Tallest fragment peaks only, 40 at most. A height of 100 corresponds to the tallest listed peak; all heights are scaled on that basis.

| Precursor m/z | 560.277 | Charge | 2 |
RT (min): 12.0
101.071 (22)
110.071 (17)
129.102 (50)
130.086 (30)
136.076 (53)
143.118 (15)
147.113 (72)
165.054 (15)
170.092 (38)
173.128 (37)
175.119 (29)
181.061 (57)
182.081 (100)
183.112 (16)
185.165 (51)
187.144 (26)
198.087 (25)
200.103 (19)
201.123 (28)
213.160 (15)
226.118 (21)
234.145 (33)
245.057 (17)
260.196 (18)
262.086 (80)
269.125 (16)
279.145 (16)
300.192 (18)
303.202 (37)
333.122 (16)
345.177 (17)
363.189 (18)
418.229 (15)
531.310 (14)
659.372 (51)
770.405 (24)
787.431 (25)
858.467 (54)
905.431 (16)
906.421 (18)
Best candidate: NM(ox)AQGALDGVK, very high, 99%
Calculated monoisotopic mass: 1118.5390 Da | Measured neutral mass: 1118.539 Da | Order not shown by the fragments: N1-M2, G5-A6, G9-V10
Matched peaks: 101.07 = Q immonium; 129.10 = y(1)-H2O; 130.09 = y(1)-NH3; 147.11 = y(1); 198.09 = b(2)-CH4SO; 245.06 = b(2)-NH3; 262.09 = b(2); 269.13 = b(3)-CH4SO; 303.20 = y(3); 333.12 = b(3); 418.23 = y(4); 531.31 = y(5); 659.37 = y(7); 770.41 = y(8)-NH3; 787.43 = y(8); 858.47 = y(9)

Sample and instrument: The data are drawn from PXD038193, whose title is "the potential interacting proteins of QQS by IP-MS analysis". Organism(s): Arabidopsis thaliana. Experimental condition: material: anthers; time: flower stage 12-15; genotype: wild type; extract: anti-FLAG immunoprecipitation. Proteolysis was carried out with trypsin. Mass spectrometer: LTQ. Fragmentation method: HCD.